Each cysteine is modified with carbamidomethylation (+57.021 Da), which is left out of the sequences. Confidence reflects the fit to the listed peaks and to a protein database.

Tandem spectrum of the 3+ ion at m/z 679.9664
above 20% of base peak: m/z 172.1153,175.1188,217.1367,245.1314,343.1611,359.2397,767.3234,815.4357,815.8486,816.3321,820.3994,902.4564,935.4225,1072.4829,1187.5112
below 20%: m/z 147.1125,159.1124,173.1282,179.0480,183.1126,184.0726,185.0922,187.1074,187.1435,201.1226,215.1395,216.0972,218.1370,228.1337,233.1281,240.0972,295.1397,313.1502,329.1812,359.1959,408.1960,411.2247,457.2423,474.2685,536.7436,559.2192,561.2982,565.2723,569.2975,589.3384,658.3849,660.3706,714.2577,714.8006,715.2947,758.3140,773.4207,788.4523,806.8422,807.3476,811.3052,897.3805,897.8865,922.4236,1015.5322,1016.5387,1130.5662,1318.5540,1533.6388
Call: MLYPSQMDHDCVSDLAR
Conf.: 99%
Modified residues: only the fixed ones | Monoisotopic mass: 2036.8754 Da | Error: +1.0 ppm | Explained intensity: 63%
Assigned peaks:
m/z 175.12: y1
m/z 359.24: y3
m/z 474.27: y4
m/z 561.30: y5
m/z 660.37: y6
m/z 820.40: y7
m/z 935.42: y8
m/z 1072.48: y9
m/z 536.74: y9^2+
m/z 1187.51: y10
m/z 1318.55: y11
m/z 1533.64: y13
m/z 767.32: y13^2+
m/z 815.85: y14^2+
m/z 897.38: y15^2+
m/z 245.13: b2
m/z 408.20: b3
m/z 457.24: y4-17
m/z 714.80: y12-18^2+
m/z 715.29: y12-17^2+
m/z 758.31: y13-18^2+
m/z 806.84: y14-18^2+
m/z 217.14: a2
m/z 159.11: internal VS-28
m/z 185.09: internal PS
m/z 187.11: internal VS
m/z 216.10: internal SQ
m/z 295.14: internal PSQ-18
m/z 313.15: internal PSQ
m/z 559.22: internal PSQMD
m/z 807.35: y14-18^2+ isotope
m/z 897.89: y15^2+ isotope
Probable co-eluting peptide: LNDLEDALQQAK, 2+, precursor 679.35. Ions: y1 147.11, b2 228.13, b3 343.16, y6 658.38, y8 902.46, y10 1130.57

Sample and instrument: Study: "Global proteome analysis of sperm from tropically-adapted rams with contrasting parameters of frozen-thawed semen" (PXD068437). Species sampled: Ovis aries. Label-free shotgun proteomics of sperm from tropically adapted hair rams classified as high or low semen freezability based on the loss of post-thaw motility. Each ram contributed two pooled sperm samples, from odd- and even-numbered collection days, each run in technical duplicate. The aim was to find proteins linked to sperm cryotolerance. Sample conditions: strain: hair sheep. The digestion used trypsin. Mass spectrometer: Q Exactive Plus.